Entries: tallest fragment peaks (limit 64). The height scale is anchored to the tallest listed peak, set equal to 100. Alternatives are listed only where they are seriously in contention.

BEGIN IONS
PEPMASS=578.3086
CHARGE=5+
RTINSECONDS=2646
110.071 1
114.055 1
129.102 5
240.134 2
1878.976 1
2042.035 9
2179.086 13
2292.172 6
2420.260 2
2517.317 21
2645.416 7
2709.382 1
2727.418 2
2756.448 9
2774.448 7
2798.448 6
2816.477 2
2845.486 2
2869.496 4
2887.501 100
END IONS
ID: [Acetyl]-AEKPKLHYFNARGRMESTRWLLAA, probability 90%
Modifications: acetylation on the N-terminus
Calculated monoisotopic mass: 2886.5075 Da
Mass error: -0.3 ppm
Bonds covered: 10 of 23
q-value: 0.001
Taxon: Homo sapiens
Precursor neutral mass: 2886.507 Da
Order taken from the database: F9-L22
Peaks accounted for: 110.071 Imm-H | 114.055 b1 | 1878.976 y16 | 2042.035 y17 | 2179.086 y18 | 2292.172 y19 | 2420.260 y20 | 2517.317 y21 | 2645.416 y22 | 2709.382 b22-H2O | 2727.418 b22 | 2756.448 y23-H2O | 2774.448 y23 | 2798.448 b23 | 2887.501 precursor

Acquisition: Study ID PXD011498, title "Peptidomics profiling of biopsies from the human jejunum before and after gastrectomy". Sampled organism(s): Homo sapiens. Sample details: material: jejunum biopsy tissue; extract: peptides, guanidine HCl homogenate, acetonitrile precipitation, HLB solid phase extraction, reduced and alkylated. No digest: the peptides were measured without adding a protease. Mass spectrometer used: Q Exactive.